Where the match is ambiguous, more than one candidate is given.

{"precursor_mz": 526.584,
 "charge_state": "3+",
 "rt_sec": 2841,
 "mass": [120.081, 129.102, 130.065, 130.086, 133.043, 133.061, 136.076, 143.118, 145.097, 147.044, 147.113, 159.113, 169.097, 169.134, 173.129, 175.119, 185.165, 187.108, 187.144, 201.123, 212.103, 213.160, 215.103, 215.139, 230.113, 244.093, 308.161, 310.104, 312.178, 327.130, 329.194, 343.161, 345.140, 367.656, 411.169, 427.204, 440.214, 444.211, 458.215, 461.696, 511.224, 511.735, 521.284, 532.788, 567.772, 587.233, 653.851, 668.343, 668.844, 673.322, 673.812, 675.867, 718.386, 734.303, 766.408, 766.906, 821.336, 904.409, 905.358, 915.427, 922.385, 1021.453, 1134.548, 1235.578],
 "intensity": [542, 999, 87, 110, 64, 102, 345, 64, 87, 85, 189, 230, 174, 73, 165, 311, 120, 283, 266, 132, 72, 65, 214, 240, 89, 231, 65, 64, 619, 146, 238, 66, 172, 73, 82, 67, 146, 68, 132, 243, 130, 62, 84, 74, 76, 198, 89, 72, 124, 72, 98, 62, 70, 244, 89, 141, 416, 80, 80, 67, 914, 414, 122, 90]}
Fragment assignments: immonium F = 120.08, immonium C(cam) = 133.04, int(VT-CO) = 173.13, y1+ = 175.12, int(LV-CO) = 185.17, a2+ = 187.11, int(TL-CO) = 187.14, int(VT) = 201.12, int(QT-H2O) = 212.10, int(LV) = 213.16, b2+ = 215.10, int(TL) = 215.14, int(QT) = 230.11, int(DQ) = 244.09, y2+ = 312.18, int(DQT-H2O) = 327.13, b3+ = 343.16, int(DQT) = 345.14, y5++ = 367.66, y6++ = 411.17, y3+ = 427.20, b4+ = 444.21, y7++ = 461.70, y9++ = 567.77, y4+ = 587.23, y11-H2O++ = 673.32, y11-NH3++ = 673.81, y5+ = 734.30, y6+ = 821.34, y7-NH3+ = 905.36, y7+ = 922.39, y8+ = 1021.45, y10+ = 1235.58
Shortlist: {"VDQTLVTSFC[Carbamidomethyl]DHR": 0.99}
PTMs: carbamidomethylation on C10
Intensity explained: 61%
Bonds covered: 11 of 12
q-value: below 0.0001
Order not fixed by the main ion series: V1-D2

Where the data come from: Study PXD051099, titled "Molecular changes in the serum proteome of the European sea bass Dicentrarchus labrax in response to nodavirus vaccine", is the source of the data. The sample comes from Dicentrarchus labrax. The peptides come from proteins digested with trypsin. Analysis was carried out on Orbitrap Exploris 480.